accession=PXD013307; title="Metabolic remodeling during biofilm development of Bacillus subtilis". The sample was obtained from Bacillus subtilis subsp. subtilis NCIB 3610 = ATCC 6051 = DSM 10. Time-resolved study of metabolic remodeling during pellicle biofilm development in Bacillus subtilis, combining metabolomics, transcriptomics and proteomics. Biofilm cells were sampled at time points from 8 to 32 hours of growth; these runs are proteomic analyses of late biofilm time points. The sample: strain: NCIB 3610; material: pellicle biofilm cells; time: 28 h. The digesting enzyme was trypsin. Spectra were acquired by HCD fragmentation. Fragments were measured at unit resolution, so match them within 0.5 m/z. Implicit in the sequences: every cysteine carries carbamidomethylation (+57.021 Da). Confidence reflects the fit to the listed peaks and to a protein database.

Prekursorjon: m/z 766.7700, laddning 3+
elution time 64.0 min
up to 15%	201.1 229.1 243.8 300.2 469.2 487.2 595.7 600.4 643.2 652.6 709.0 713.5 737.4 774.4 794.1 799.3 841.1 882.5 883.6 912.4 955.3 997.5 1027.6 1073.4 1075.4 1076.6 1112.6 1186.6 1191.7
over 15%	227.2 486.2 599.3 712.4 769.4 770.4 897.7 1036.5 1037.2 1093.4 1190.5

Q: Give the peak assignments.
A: 486.2 y(4)+, 243.8 y(4)++, 599.3 y(5)+ +I, 300.2 y(5)++, 712.4 y(6)+ +L, 769.4 y(7)+ +G, 882.5 y(8)+ +L, 1112.6 y(10)+ +DD, 841.1 y(15)++, 897.7 y(16)++ +L, 1036.5 y(18)++ +YD, 1093.4 y(19)++ +I, 227.2 b(2)+ +II, 774.4 b(6)+, 1073.4 b(9)+ +PMA, 1186.6 b(10)+ +L, 709.0 b(12)++ +DD, 794.1 b(14)++ +LG, 469.2 y(4)-NH3+, 1027.6 y(18)-H2O++, 955.3 y(17)++ or b(17)++, 487.2 y(4)+ isotope, 600.4 y(5)+ isotope, 713.5 y(6)+ isotope, 770.4 y(7)+ isotope, 883.6 y(8)+ isotope

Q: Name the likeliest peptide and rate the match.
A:
1) IIYDLRPMALDDLGLIPTLR: 0.99

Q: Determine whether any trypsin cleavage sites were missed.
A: There are none.

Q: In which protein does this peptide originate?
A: Signal transduction histidine-protein kinase/phosphatase DegS (degS, P13799), residues 239 to 258.

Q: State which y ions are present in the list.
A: y4, y5, y6, y7, y8, y10, y15, y16, y18 and y19.

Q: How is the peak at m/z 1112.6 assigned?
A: It is y(10)+ at m/z 1112.6: the last 10 residues (DDLGLIPTLR), charge 1+.